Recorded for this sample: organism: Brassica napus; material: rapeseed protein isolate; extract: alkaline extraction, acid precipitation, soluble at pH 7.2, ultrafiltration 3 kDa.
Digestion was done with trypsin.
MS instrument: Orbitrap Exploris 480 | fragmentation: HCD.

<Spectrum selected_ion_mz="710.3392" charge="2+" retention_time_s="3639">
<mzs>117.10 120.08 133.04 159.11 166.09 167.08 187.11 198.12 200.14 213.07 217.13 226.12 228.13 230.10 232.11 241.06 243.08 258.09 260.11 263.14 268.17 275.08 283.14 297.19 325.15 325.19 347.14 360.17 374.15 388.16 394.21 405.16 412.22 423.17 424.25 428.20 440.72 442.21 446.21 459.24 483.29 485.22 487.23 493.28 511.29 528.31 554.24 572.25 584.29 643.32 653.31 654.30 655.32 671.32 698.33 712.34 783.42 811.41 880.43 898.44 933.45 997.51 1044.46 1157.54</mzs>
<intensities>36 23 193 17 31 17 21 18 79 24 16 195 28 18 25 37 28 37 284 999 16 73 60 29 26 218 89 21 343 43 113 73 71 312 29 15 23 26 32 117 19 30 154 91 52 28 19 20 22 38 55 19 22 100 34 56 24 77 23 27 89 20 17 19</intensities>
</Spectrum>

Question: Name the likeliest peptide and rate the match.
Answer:
#1 VC(+57.02)NIPQVSVC(+57.02)PF - very strong

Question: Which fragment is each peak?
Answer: 263.14 [y2], 374.15 [b3], 423.17 [y3], 260.11 [b2], 325.19 [int. NIP], 226.12 [int. PQ], 133.04 [C(cam) immonium], 487.23 [b4], 459.24 [a4], 671.32 [int. PQVSVC(+57.02)], 347.14 [int. SVC(+57.02)], 933.45 [y8], 200.14 [int. NI-CO], 811.41 [b7], 405.16 [y3-H2O], 275.08 [int. C(+57.02)N], 412.22 [int. PQVS], 712.34 [b6], 511.29 [int. PQVSV], 388.16 [int. C(+57.02)NI], 258.09 [int. C(+57.02)P], 446.21 [int. VSVC(+57.02)], 166.09 [y1], 485.22 [int. C(+57.02)NIP], 228.13 [int. NI], 898.44 [b8], 232.11 [a2], 783.42 [a7], 880.43 [b8-H2O], 120.08 [F immonium], 584.29 [b5], 187.11 [int. VS], 997.51 [b9], 1157.54 [b10], 230.10 [int. C(+57.02)P-CO], 198.12 [int. PQ-CO], 159.11 [int. VS-CO]

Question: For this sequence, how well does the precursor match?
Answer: Referenced to the computed m/z of 710.3416, the error is -3.4 ppm.

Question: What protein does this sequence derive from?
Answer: Napin-1 (P01091, Brassica napus), residues 113 to 124 (not unique: other genes encoding it, 15).